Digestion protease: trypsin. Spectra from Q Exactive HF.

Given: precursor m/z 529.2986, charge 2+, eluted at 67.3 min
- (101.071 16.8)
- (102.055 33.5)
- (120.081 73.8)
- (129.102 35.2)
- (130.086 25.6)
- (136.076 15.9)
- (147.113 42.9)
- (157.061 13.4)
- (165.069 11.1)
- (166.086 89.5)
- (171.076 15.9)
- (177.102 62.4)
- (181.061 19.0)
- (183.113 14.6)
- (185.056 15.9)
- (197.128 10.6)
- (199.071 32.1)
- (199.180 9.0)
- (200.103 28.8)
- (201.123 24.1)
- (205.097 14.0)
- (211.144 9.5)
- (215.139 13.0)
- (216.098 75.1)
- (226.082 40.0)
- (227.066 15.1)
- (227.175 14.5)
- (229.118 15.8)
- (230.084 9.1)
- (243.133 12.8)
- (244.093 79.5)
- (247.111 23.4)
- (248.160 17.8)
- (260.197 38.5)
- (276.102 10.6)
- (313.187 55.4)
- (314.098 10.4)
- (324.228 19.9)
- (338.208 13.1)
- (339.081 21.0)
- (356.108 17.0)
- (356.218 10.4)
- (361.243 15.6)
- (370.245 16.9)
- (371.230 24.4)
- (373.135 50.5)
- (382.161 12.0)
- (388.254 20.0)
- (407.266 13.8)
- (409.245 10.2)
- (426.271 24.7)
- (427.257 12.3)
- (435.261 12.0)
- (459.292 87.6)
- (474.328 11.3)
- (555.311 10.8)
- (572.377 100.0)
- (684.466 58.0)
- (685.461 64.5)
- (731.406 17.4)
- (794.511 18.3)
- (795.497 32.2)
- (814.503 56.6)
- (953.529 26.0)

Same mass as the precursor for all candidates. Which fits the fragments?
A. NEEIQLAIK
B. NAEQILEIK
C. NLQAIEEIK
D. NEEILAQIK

The answer is D. Compare the matched b and y ions: 7 for A, 2 for B, 2 for C and 9 for D.

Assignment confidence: firm, 99%
Peak assignments: immonium Q at 101.07 | immonium E at 102.06 | y1-H2O+ at 129.10 | y1-NH3+ at 130.09 | y1+ at 147.11 | int. IL-CO at 199.18 | int. AQ at 200.10 | int. EI-CO at 215.14 | a2+ at 216.10 | b2-H2O+ at 226.08 | b2-NH3+ at 227.07 | int. IL at 227.18 | int. EI at 243.13 | b2+ at 244.09 | y2+ at 260.20 | int. LAQ at 313.19 | int. EIL-H2O at 338.21 | b3-NH3+ at 356.11 | int. EIL at 356.22 | y3-H2O+ at 370.25 | y3-NH3+ at 371.23 | b3+ at 373.14 | y3+ at 388.25 | int. ILAQ at 426.27 | int. EILA at 427.26 | y4+ at 459.29 | y5+ at 572.38 | y6+ at 685.46 | y7+ at 814.50